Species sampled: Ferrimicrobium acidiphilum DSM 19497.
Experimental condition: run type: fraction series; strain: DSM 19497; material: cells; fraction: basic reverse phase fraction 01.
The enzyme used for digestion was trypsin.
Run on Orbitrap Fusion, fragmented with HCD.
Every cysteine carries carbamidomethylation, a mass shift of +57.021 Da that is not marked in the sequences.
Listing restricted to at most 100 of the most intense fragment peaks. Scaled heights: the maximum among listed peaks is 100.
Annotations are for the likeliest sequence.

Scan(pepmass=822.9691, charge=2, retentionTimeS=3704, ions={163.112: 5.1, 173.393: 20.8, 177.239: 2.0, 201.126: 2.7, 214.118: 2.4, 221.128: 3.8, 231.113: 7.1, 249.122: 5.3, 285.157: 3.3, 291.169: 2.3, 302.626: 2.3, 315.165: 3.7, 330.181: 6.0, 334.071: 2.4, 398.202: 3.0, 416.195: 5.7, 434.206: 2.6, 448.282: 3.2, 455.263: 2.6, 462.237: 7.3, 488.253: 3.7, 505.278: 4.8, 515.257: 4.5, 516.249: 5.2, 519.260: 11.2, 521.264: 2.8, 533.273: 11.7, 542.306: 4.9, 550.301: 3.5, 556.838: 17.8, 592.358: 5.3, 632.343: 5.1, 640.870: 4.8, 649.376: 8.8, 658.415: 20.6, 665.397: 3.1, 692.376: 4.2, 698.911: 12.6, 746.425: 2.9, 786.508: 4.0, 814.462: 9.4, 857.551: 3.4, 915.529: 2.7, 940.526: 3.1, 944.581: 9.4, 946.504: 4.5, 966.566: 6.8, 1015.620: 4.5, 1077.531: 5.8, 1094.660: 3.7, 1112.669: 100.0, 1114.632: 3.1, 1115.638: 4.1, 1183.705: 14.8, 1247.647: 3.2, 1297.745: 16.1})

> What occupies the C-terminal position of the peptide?
Lysine (K)

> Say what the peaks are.
internal TV: 201.13
internal VN: 214.12
a2: 221.13
b2-H2O: 231.11
b2: 249.12
internal VNA: 285.16
internal TVN: 315.17
b3-H2O: 330.18
y4: 448.28
internal PASAK: 455.26
b4: 462.24
a5: 505.28
b5-H2O: 515.26
b5-NH3: 516.25
b5: 533.27
y11^2+: 556.84
y12^2+: 592.36
y13-NH3^2+: 640.87
y13^2+: 649.38
y6: 658.42
y14^2+: 698.91
y7: 786.51
p-NH3^2+: 814.46
y8: 857.55
y9: 944.58
y10: 1015.62
y11-H2O: 1094.66
y11: 1112.67
y12: 1183.71
y13: 1297.75

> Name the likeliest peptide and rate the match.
{"FTVNAPASAKPITSLK": "99%"}

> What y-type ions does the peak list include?
y4, y6, y7, y8, y9, y10, y11, y12, y13 and y14.

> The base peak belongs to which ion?
The peak at m/z 1112.669 is assigned to y11, which represents the last 11 residues (PASAKPITSLK), charge 1+.